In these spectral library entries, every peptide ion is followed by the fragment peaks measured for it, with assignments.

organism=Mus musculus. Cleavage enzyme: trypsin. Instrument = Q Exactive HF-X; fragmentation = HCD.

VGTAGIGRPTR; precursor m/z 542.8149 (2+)
```
84.0449 = 3
84.0814 = 9
86.0972 = 7 = L/I immonium
87.0796 = 2
88.0397 = 1
96.1708 = 1
112.0872 = 9 = R-NH3 immonium
120.0811 = 17
129.1026 = 15 = a2
147.1126 = 7
159.0910 = 11
175.1192 = 59 = y1
207.1127 = 4
212.1029 = 3
240.1346 = 2 = b3-H2O
246.1554 = 2
258.1455 = 5 = b3
283.1765 = 2
300.2976 = 3
311.1718 = 2 = b4-H2O
322.1552 = 4
329.1803 = 3 = b4
338.1820 = 3
373.2196 = 6 = y3
464.7704 = 4 = y9^2
476.1984 = 4
482.1951 = 7
490.2080 = 3
493.2823 = 6 = y10^2
502.1765 = 48
524.2612 = 100
633.2675 = 1
682.3997 = 2 = y6-NH3
684.8874 = 1
712.4084 = 3 = b8
735.3409 = 2
739.4247 = 7 = y7-NH3
756.4528 = 2 = y7
810.4566 = 3 = y8-NH3
850.3775 = 1
882.5181 = 1 = a10
910.5237 = 2 = b10
911.5132 = 2 = y9-NH3
928.5214 = 2 = y9
937.4144 = 3
938.4033 = 1
968.5268 = 4 = y10-NH3
```
Confidence in the match: very high

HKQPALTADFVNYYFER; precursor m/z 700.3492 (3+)
```
147.1129 = 9
155.0813 = 9 = internal TA-H2O
169.0974 = 12 = internal PA
173.0925 = 10 = internal TA
175.1194 = 32 = y1
187.1444 = 8
226.1191 = 18 = y3^2
228.1348 = 13
253.0935 = 15
266.1619 = 9 = b2
278.1144 = 9 = internal NY
288.1180 = 11 = internal TAD
324.2048 = 7
338.2009 = 7 = b6^2
368.1194 = 7
376.2092 = 9 = b3-H2O
379.7197 = 8 = b7-H2O^2
394.2211 = 11 = b3
406.7053 = 17
432.2362 = 7
451.2291 = 21 = y3
463.2468 = 8
481.7568 = 40 = b9^2
541.2963 = 11
555.2861 = 9 = b10^2
560.2772 = 8
562.3085 = 9 = b5
569.2974 = 8 = internal PALTAD
579.3052 = 12
614.2936 = 39 = y4
648.4145 = 7
657.3857 = 6 = b6-H2O
675.4029 = 7 = b6
766.8776 = 15
777.3535 = 37 = y5
812.4069 = 18
872.5117 = 21
873.9457 = 22
891.4000 = 100 = y6
902.3588 = 13
938.4674 = 14
962.5094 = 19 = b9
987.5386 = 14
990.4667 = 39 = y7
1001.4319 = 6
1025.5079 = 4
1054.5339 = 5
1072.5397 = 4
1082.5677 = 3
1092.5537 = 4 = b10-NH3
1109.5740 = 11 = b10
1137.5403 = 20 = y8
1173.6525 = 6
1208.6310 = 3 = b11
1235.5350 = 3 = y9-NH3
1252.5679 = 19 = y9
1323.5986 = 9 = y10
1424.6482 = 5 = y11
```
Confidence in the match: very high